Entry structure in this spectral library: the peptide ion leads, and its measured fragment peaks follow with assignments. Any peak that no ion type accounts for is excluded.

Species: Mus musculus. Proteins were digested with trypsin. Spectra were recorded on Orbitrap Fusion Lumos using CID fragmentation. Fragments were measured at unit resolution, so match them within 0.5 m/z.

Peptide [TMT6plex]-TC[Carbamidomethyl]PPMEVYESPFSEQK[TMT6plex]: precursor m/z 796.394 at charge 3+
376.2 / 32 y(1)
482.8 / 56 y(6) 2+
491.2 / 14 b(2)
504.3 / 47 y(2)
522.7 / 44 b(7) 2+
526.2 / 30 y(7) 2+
590.6 / 10 y(8) 2+
604.3 / 45 b(8) 2+
633.4 / 20 y(3)
663.3 / 11 y(9)-H2O 2+
668.7 / 36 b(9) 2+
703.3 / 14 b(10)-H2O 2+ or y(4)-NH3
712.3 / 56 b(10) 2+
720.3 / 29 y(4)
816.4 / 14 b(5)
834.5 / 28 b(12) 2+
945.3 / 21 b(6)
964.5 / 100 y(6)
1006.3 / 22 b(15) 2+
1044.4 / 71 b(7)
1051.5 / 38 y(7)
1207.6 / 17 b(8)
1423.7 / 45 b(10)
1424.7 / 11 b(10) isotope
Estimated confidence: almost certain

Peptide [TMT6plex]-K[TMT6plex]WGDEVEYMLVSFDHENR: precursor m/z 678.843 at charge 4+
278.2 / 5 y(4) 2+
289.1 / 6 y(2)
452.9 / 11 y(7) 2+
473.2 / 8 b(4) 2+
555.3 / 17 y(4)
556.2 / 5 y(4) isotope
652.0 / 52 b(7) 2+
670.1 / 43 y(5)
671.3 / 10 y(5) isotope
705.8 / 5 y(11) 2+
733.3 / 39 b(8) 2+
745.5 / 6 a(2)
756.4 / 11 b(2)-NH3
799.3 / 100 b(9) 2+
809.0 / 20 b(16) 3+
817.4 / 16 y(6)
818.4 / 5 y(6) isotope
855.7 / 62 b(10) 2+
904.3 / 34 y(7)
1003.2 / 8 y(8)
Estimated confidence: almost certain

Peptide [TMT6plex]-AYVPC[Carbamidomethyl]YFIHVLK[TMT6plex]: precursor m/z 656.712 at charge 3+
363.5 / 21 y(4) 2+
376.3 / 22 y(1)
377.3 / 6 y(1) isotope
489.4 / 81 y(2)
490.4 / 23 y(2) isotope
492.1 / 5 b(6) 2+
563.3 / 18 b(3)
564.3 / 7 b(3) isotope
588.4 / 43 y(3)
589.3 / 17 y(3) isotope
691.2 / 100 b(9) 2+
703.7 / 11 y(9) 2+
725.4 / 37 y(4)
740.7 / 77 b(10) 2+
797.3 / 19 b(11) 2+
820.3 / 10 b(5)
983.4 / 10 b(6)
1130.4 / 7 b(7)
1243.6 / 12 b(8)
Estimated confidence: almost certain

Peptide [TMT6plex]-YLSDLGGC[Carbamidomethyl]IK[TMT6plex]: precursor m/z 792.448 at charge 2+
365.3 / 12 a(1)
376.1 / 23 y(1)
393.2 / 17 b(1)
478.4 / 8 a(2)
506.3 / 15 b(2)
593.3 / 14 b(3)
649.3 / 7 y(3)
706.3 / 11 y(4)
708.3 / 100 b(4)
763.4 / 31 y(5)
783.6 / 30 precursor-H2O 2+
784.4 / 44 precursor-NH3 2+
821.2 / 12 b(5)
876.4 / 59 y(6)
991.6 / 9 y(7)
1078.5 / 11 y(8)
1191.6 / 12 y(9)
Estimated confidence: almost certain